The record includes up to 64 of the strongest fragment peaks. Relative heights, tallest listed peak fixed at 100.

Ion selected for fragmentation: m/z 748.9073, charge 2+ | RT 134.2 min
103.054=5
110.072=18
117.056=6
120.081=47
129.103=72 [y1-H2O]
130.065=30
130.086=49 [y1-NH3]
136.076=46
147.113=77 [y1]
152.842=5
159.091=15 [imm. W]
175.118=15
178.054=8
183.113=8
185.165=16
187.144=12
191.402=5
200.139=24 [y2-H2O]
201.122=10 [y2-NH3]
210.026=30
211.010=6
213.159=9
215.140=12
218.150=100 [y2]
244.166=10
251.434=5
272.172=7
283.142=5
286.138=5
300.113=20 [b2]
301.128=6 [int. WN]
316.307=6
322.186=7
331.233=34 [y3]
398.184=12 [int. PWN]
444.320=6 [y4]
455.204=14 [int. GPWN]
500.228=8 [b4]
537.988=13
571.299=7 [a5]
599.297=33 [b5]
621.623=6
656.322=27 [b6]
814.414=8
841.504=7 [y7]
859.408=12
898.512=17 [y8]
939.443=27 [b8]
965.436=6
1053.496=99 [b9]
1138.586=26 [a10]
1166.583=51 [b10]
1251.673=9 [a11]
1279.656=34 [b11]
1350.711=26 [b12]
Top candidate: C[+39.9949]RLSVGPWNILAK (prob. 75%); alternatively something unlisted (prob. 25%)

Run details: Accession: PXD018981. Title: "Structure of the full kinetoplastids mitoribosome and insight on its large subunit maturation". The study's record names Leishmania tarentolae and Trypanosoma cruzi cruzi. Peptides were produced with trypsin as the protease. The measurements used Q Exactive as the mass spectrometer and HCD for fragmentation.